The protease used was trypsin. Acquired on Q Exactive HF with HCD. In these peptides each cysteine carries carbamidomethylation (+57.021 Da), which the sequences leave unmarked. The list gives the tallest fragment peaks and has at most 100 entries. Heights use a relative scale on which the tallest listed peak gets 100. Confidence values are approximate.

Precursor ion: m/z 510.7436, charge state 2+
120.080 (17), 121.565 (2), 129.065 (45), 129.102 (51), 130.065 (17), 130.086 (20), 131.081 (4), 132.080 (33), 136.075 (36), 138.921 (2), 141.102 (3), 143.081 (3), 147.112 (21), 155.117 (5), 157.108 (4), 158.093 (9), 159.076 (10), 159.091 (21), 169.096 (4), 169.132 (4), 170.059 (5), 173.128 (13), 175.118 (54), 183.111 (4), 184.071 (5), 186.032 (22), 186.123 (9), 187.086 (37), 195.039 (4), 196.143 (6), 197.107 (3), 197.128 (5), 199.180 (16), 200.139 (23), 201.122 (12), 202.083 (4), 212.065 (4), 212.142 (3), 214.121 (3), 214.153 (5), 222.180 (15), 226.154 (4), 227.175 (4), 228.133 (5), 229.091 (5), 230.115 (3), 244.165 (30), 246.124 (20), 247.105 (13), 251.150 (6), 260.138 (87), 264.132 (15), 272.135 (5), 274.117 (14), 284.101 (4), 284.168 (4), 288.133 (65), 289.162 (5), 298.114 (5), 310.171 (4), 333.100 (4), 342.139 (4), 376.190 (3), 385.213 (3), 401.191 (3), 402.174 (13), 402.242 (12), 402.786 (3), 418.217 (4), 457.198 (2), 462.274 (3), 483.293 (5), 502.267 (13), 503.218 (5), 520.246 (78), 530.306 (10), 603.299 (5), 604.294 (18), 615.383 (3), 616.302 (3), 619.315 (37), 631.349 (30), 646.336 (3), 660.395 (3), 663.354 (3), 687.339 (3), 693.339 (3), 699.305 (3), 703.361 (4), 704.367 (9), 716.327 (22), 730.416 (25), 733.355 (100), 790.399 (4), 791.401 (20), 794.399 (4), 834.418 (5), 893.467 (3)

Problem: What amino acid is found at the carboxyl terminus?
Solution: Arginine, symbol R.

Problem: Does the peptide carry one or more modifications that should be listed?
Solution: Negative.

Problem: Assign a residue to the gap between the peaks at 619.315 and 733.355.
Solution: A residue mass of 114.043, that of asparagine (N), matches the observed gap of 114.040.

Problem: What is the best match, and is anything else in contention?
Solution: TWNVGSSNR
Reliability: high

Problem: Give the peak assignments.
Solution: y(7)+ = 733.355; a(2)+ = 260.138; y(5)+ = 520.246; b(2)+ = 288.133; y(1)+ = 175.118; y(6)+ = 619.315; y(7)-NH3+ = 716.327; imm(W) = 159.091; b(3)+ = 402.174; y(1)-NH3+ = 158.093; y(2)+ = 289.162; y(5)-NH3+ = 503.218; y(2)-NH3+ = 272.135; y(1)-H2O+ = 157.108; y(3)+ = 376.190
Probably mixed in: QYVTQINR/2 at m/z 511.27, with y(3)+ = 402.242; y(4)+ = 530.306; y(5)+ = 631.349; y(6)+ = 730.416